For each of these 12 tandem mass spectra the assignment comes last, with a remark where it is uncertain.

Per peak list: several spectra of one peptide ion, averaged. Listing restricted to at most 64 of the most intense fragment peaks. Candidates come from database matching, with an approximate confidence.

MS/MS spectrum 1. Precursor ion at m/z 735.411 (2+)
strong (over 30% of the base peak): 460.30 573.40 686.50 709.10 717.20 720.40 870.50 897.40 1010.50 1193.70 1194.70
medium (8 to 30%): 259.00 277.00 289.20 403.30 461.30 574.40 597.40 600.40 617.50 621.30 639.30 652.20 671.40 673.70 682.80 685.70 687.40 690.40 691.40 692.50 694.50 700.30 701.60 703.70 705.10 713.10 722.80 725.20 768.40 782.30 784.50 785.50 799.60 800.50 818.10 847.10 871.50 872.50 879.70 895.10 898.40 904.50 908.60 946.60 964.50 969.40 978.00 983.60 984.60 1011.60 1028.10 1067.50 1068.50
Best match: M(ox)EPIIALLIGNGGR
Chance of being right: 0.99
Explained peaks: b2-H2O+ (259.00) | b2+ (277.00) | y3+ (289.20) | y4+ (403.30) | y5+ (460.30) | y5+ 13C (461.30) | y6+ (573.40) | y6+ 13C (574.40) | y12++ (597.40) | b5+ (600.40) | b6+ (671.40) | y7+ (686.50) | y7+ 13C (687.40) | b7+ (784.50) | b7+ 13C (785.50) | y8+ (799.60) | y8+ 13C (800.50) | y9+ (870.50) | y9+ 13C (871.50) | b8+ (897.40) | b8+ 13C (898.40) | y10+ (983.60) | y10+ 13C (984.60) | b9+ (1010.50) | b9+ 13C (1011.60) | b10+ (1067.50) | b10+ 13C (1068.50) | y12+ (1193.70) | y12+ 13C (1194.70)

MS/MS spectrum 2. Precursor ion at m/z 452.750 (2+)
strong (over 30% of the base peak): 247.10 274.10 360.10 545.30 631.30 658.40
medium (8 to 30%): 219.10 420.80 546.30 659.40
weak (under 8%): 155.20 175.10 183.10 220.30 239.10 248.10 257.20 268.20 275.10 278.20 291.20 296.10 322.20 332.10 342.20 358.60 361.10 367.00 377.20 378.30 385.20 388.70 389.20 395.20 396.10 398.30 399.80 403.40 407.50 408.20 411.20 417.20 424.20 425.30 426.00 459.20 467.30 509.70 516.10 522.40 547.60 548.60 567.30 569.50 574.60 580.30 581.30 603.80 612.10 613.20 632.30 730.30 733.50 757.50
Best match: M(ox)VLVGDVR
Chance of being right: 0.99
Explained peaks: y1+ (175.10) | a2+ (219.10) | b2+ (247.10) | y2+ (274.10) | a3+ (332.10) | b3-H2O+ (342.20) | b3+ (360.10) | b3+ 13C (361.10) | y3+ (389.20) | b4+ (459.20) | y5+ (545.30) | y5+ 13C (546.30) | b6+ (631.30) | b6+ 13C (632.30) | y6+ (658.40) | y6+ 13C (659.40) | y7+ (757.50)

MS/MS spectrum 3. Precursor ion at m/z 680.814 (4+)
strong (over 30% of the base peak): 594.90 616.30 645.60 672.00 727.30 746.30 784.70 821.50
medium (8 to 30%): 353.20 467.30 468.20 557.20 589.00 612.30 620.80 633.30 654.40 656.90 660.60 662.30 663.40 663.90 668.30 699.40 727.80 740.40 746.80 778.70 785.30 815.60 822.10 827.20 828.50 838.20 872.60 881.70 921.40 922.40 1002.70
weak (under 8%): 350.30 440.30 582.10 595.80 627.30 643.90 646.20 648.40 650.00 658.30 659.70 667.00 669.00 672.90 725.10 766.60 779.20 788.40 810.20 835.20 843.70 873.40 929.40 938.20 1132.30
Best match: QLQDGPNADIHQM(ox)EVSLESGDGAHR
Chance of being right: 0.99
Explained peaks: y7++ (350.30) | b3-NH3+ (353.20) | y4+ (440.30) | b4-H2O+ (467.30) | y15+++ (557.20) | y16+++ (594.90) | y6+ (612.30) | y17+++ (633.30) | y18+++ (656.90) | y7+ (699.40) | y20+++ (727.30) | y21+++ (746.30) | y14++ (766.60) | y22+++ (784.70) | b14-H2O++ (788.40) | y23+++ (827.20) | y8+ (828.50) | y15++ (835.20) | b9-H2O+ (921.40) | b18-H2O++ (1002.70)

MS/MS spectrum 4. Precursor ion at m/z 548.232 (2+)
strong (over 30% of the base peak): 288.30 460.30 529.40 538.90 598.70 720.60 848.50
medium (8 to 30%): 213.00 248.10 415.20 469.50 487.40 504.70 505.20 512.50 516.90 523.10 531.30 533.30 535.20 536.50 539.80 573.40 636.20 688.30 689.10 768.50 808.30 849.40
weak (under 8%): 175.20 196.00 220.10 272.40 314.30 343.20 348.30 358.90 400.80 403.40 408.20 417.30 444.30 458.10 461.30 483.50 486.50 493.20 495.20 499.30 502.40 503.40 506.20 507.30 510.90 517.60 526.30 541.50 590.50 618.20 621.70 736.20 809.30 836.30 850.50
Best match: SC(cam)C(cam)DLGDLR
Chance of being right: 0.99
Explained peaks: y1+ (175.20) | a2+ (220.10) | b2+ (248.10) | y2+ (288.30) | y3+ (403.40) | b3+ (408.20) | y4+ (460.30) | y4+ 13C (461.30) | a4+ (495.20) | y8++ (504.70) | b4-H2O+ (505.20) | b4+ (523.10) | precursor-H2O++ (538.90) | y5+ (573.40) | b5-H2O+ (618.20) | b5+ (636.20) | y6+ (688.30) | b7+ (808.30) | b7+ 13C (809.30) | y7+ (848.50) | y7+ 13C (849.40)

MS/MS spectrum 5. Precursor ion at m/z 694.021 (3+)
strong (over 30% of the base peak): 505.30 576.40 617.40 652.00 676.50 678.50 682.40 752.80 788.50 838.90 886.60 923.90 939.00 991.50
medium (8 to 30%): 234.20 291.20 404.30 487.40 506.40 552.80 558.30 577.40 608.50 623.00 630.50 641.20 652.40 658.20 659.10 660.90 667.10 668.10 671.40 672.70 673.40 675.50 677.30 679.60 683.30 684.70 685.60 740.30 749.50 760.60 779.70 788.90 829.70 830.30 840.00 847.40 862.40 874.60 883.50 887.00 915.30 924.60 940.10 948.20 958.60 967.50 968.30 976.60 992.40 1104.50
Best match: NAESM(ox)SLLEIESAIATLGSK
Chance of being right: 0.99
Explained peaks: y2+ (234.20) | y3+ (291.20) | y4+ (404.30) | y5+ (505.30) | y5+ 13C (506.40) | b10++ (552.80) | y6+ (576.40) | y6+ 13C (577.40) | b11-H2O++ (608.50) | b11++ (617.40) | b12-H2O++ (652.00) | b12++ (660.90) | b7+ (749.50) | b14++ (752.80) | y8+ (760.60) | b15++ (788.50) | b16++ (838.90) | y9+ (847.40) | b8+ (862.40) | y17++ (883.50) | b17-H2O++ (886.60) | b18++ (923.90) | y18++ (948.20) | b19-H2O++ or y10-H2O+ (958.60) | b19++ (967.50) | y10+ (976.60) | b9+ (991.50) | b9+ 13C (992.40) | b10+ (1104.50)

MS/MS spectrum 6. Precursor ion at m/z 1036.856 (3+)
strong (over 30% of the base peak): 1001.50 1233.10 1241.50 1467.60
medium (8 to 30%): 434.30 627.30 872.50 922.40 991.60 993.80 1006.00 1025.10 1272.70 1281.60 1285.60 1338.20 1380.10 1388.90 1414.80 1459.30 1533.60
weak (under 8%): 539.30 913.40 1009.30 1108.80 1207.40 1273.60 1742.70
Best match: LASIEIPEGVVLSDFEWTAENNFLTASR
Chance of being right: 0.60
Other contenders: another sequence or form (0.40)
Explained peaks: y4+ (434.30) | b6+ (627.30) | y8+ (922.40) | b10-H2O+ (991.60) | b18++ (993.80) | b10+ (1009.30) | b11+ (1108.80) | y22++ (1241.50) | b23-H2O++ (1272.70) | b23++ (1281.60) | b24++ (1338.20) | b25-H2O++ or b25-NH3++ (1380.10) | b25++ (1388.90) | b27++ (1467.60)

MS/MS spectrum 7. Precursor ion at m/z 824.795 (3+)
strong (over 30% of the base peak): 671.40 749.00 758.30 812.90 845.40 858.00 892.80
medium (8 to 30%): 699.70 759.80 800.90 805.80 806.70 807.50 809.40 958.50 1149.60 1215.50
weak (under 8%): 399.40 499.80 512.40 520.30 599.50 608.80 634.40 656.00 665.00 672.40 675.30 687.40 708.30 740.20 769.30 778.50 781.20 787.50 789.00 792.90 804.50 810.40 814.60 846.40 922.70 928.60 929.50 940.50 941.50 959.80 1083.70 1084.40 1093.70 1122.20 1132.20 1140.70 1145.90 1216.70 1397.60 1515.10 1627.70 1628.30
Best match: IPSLEFLQSSLLSVLSSPASQLR
Chance of being right: 0.90
Explained peaks: b11-H2O++ (599.50) | b12-H2O++ (656.00) | b12++ (665.00) | y6+ (671.40) | y6+ 13C (672.40) | b6+ (687.40) | b13-H2O++ (699.70) | b13++ (708.30) | b14-H2O++ (749.00) | y7+ (758.30) | b15++ (814.60) | y8+ (845.40) | y8+ 13C (846.40) | b16++ (858.00) | b8+ (928.60) | y9-H2O+ (940.50) | y9+ (958.50) | b22-H2O++ (1140.70) | b22++ (1149.60) | b11+ (1215.50) | b11+ 13C (1216.70) | b15+ (1627.70)

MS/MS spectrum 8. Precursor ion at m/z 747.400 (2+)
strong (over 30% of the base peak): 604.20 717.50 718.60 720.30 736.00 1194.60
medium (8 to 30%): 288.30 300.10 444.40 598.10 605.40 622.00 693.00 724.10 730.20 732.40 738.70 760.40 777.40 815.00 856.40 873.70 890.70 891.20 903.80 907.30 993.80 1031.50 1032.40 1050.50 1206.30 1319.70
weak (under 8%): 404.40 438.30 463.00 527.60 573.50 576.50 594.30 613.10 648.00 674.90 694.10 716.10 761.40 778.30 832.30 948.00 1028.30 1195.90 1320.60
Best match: LWYSNILC(cam)GVIR
Chance of being right: 0.99
Explained peaks: y2+ (288.30) | b2+ (300.10) | y4+ (444.40) | b3+ (463.00) | y10++ (598.10) | y5+ (604.20) | y6+ (717.50) | y6+ 13C (718.60) | precursor-H2O++ (738.70) | b6-NH3+ (760.40) | b6-NH3+ 13C (761.40) | b6+ (777.40) | b6+ 13C (778.30) | b7+ (890.70) | y9+ (1031.50) | b8+ (1050.50) | y10+ (1194.60) | b11+ (1319.70) | b11+ 13C (1320.60)

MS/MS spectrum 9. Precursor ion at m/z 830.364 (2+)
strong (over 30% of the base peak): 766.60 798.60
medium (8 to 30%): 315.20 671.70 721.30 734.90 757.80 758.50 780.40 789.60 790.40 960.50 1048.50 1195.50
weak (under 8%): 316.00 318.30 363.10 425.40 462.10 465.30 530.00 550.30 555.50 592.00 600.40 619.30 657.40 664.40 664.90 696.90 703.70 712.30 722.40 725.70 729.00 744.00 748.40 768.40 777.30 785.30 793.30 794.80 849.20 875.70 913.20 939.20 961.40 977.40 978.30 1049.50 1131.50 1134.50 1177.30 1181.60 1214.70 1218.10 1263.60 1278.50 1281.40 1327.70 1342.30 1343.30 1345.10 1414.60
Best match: M(ox)GLM(ox)M(ox)AQQGTTM(ox)PAK
Chance of being right: 0.99
Explained peaks: y3+ (315.20) | y4+ (462.10) | b4+ (465.30) | y6+ (664.40) | y12++ (671.70) | y7+ (721.30) | y7+ 13C (722.40) | b7-H2O+ (793.30) | b8+ (939.20) | y9-NH3+ (960.50) | y9-NH3+ 13C (961.40) | y9+ (977.40) | y10+ (1048.50) | y10+ 13C (1049.50) | y11+ (1195.50)

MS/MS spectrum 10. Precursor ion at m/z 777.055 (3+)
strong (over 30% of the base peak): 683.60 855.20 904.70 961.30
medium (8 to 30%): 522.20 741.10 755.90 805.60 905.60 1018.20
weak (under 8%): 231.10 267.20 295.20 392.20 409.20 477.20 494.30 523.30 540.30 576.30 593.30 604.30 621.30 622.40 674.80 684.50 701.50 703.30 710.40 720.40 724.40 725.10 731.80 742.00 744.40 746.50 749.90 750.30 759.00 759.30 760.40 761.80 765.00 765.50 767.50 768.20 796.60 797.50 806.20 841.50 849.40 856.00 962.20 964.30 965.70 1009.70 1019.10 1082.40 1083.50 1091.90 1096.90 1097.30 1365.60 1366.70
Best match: M(ox)FNIVVEDPNAEIGPTGERPK
Chance of being right: 0.99
Explained peaks: b2+ (295.20) | b3-NH3+ (392.20) | b3+ (409.20) | b4+ (522.20) | b4+ 13C (523.30) | b5-NH3+ (604.30) | b5+ (621.30) | b5+ 13C (622.40) | y13++ (683.60) | b6-NH3+ (703.30) | b6+ (720.40) | y14++ (741.10) | y7-NH3+ (767.50) | y15++ (805.60) | y8+ (841.50) | y16++ (855.20) | y17++ (904.70) | y18++ (961.30) | b8+ (964.30) | y19++ (1018.20) | y13+ (1365.60) | y13+ 13C (1366.70)

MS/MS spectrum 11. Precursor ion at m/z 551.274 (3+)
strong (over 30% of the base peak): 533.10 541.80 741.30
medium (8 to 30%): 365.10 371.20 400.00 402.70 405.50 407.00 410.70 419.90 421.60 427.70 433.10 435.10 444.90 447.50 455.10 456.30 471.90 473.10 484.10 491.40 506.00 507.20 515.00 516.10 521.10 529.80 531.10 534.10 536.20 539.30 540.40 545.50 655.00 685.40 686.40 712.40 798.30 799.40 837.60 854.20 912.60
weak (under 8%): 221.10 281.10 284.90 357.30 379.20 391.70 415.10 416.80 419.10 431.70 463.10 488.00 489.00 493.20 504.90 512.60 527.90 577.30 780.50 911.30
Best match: LDLWNVLIDM(ox)EM(ox)K
Chance of being right: 0.99
Explained peaks: b6++ (371.20) | y6++ (400.00) | b7++ (427.70) | y8++ (506.00) | b9-H2O++ (533.10) | b9++ (541.80) | precursor-H2O+++ (545.50) | y5+ (685.40) | y5+ 13C (686.40) | y11++ (712.40) | b6+ (741.30) | y6+ (798.30) | y6+ 13C (799.40) | y7+ (911.30)

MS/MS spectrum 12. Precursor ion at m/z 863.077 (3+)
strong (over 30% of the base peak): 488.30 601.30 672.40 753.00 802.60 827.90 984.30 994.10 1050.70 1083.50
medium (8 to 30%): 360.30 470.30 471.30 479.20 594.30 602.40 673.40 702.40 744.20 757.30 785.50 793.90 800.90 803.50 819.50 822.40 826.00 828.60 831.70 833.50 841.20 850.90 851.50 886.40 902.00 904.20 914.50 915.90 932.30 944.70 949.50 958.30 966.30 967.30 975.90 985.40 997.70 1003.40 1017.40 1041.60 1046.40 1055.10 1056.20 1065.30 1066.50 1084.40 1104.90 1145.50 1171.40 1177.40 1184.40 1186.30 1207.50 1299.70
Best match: SEYVDYNLVTDGSTEELAIQNAR
Chance of being right: 0.99
Explained peaks: y3+ (360.30) | y4-H2O+ (470.30) | b4+ (479.20) | y4+ (488.30) | b5+ (594.30) | y5+ (601.30) | y5+ 13C (602.40) | y6+ (672.40) | y6+ 13C (673.40) | y13++ (702.40) | y14++ (753.00) | b6+ (757.30) | y7+ (785.50) | y15++ (802.60) | b16++ (902.00) | y8+ (914.50) | y17++ (915.90) | b17-H2O++ (949.50) | b8+ (984.30) | b8+ 13C (985.40) | b18++ (994.10) | y18++ (997.70) | b19-H2O++ (1041.60) | b19++ (1050.70) | y19++ (1055.10) | b9-NH3+ (1066.50) | b9+ (1083.50) | b9+ 13C (1084.40) | y20++ (1104.90) | y21++ (1186.30) | b11+ (1299.70)

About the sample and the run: Taxonomy: Schizosaccharomyces pombe. The spectra were recorded with CID fragmentation. Fragment masses are of low resolution, good to about 0.5 m/z.